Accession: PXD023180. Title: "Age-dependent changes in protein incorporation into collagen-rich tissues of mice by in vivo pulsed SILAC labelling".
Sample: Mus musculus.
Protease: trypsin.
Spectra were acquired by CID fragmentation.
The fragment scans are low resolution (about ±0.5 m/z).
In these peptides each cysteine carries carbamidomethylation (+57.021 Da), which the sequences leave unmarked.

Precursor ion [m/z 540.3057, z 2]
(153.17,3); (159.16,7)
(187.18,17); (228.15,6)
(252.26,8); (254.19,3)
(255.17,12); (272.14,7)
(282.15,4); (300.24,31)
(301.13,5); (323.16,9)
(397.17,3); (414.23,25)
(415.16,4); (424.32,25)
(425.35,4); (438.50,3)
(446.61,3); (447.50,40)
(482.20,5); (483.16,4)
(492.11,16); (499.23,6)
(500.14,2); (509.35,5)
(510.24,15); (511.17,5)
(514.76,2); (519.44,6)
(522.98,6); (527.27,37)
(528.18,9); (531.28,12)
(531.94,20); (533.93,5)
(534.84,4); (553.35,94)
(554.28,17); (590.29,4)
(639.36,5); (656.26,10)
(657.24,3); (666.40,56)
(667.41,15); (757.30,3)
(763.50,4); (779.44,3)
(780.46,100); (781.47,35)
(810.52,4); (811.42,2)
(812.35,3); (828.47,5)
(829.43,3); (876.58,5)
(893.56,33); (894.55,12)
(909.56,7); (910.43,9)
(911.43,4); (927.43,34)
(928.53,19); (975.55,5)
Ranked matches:
  DALNIETAVK[Label:13C(6)], probability 99%
Modifications: a heavy SILAC label on K10
Theoretical neutral mass: 1078.5966 Da
Mass error: +0.3 ppm
Share of listed intensity explained: 85%
Bond coverage: 8 of 9
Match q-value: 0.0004
Source protein: Annexin A2 (Anxa2, P07356)
Species: Mus musculus
Observed mass: 1078.597 Da
Residues the ladder does not order: D1-A2
Ion assignments: {"153.17": "y1+", "252.26": "y2+", "323.16": "y3+", "424.32": "y4+", "553.35": "y5+", "666.40": "y6+", "780.46": "y7+", "893.56": "y8+", "447.50": "y8++", "187.18": "b2+", "300.24": "b3+", "414.23": "b4+", "527.27": "b5+", "656.26": "b6+", "757.30": "b7+", "828.47": "b8+", "927.43": "b9+", "763.50": "y7-NH3+", "876.58": "y8-NH3+", "282.15": "b3-H2O+", "397.17": "b4-NH3+", "509.35": "b5-H2O+", "510.24": "b5-NH3+", "639.36": "b6-NH3+", "909.56": "b9-H2O+", "910.43": "b9-NH3+", "159.16": "a2+", "272.14": "a3+", "531.28": "parent-H2O++", "415.16": "b4+ M+1", "425.35": "y4+ M+1", "511.17": "b5-NH3+ M+1", "528.18": "b5+ M+1", "554.28": "y5+ M+1", "657.24": "b6+ M+1", "667.41": "y6+ M+1", "781.47": "y7+ M+1", "829.43": "b8+ M+1", "894.55": "y8+ M+1", "911.43": "b9-NH3+ M+1", "928.53": "b9+ M+1"}